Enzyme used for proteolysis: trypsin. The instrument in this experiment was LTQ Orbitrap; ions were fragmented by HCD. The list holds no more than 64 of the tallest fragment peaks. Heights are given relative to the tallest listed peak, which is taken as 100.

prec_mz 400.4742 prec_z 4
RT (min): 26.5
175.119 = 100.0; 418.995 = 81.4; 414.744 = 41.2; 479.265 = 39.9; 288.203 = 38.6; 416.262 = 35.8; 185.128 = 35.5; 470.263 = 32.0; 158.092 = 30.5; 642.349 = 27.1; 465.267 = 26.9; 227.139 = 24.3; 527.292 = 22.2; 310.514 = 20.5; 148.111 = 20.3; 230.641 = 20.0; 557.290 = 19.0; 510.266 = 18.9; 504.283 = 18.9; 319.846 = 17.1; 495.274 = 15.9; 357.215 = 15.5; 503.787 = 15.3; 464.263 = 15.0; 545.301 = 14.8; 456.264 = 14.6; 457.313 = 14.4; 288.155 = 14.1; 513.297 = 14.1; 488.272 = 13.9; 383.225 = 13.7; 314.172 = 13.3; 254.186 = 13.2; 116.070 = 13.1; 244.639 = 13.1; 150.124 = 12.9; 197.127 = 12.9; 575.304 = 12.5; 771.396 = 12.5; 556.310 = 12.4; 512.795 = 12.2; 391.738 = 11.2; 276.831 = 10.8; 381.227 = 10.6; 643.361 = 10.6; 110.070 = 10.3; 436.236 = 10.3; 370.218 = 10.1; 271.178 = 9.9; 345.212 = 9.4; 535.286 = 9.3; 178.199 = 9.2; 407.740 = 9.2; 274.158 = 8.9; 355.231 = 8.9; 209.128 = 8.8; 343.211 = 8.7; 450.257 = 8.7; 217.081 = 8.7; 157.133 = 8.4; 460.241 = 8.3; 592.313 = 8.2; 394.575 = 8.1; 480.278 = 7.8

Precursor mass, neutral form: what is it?
Take the m/z, subtract 1.00728, multiply what remains by 4, and you get 1597.868 Da.

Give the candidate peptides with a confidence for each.
(me2)-SK(me2)SESPK(me2)EPEQLR, 0.90

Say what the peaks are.
175.119: y1, 414.744: b7^2, 479.265: b8^2, 288.203: y2, 416.262: y3, 470.263: b4-H2O, 158.092: y1-NH3, 642.349: y5, 527.292: y4-H2O, 557.290: b5-H2O, 504.283: y8-NH3^2, 319.846: b8^3, 495.274: y12^3, 503.787: y8-H2O^2, 464.263: y7^2, 545.301: y4, 288.155: b5^2, 513.297: y8^2 M+1, 488.272: b4, 383.225: int(PK(me2)E), 254.186: b2-H2O, 116.070: b1, 244.639: b4^2, 575.304: b5, 771.396: y6, 556.310: y9^2, 512.795: y8^2, 276.831: b7^3, 271.178: y2-NH3, 217.081: int(SE), 460.241: int(K(me2)SES), 592.313: b10^2, 480.278: int(PK(me2)EP)

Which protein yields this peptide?
Heterogeneous nuclear ribonucleoprotein A1 (Hnrnpa1, P49312), residues 2 to 14.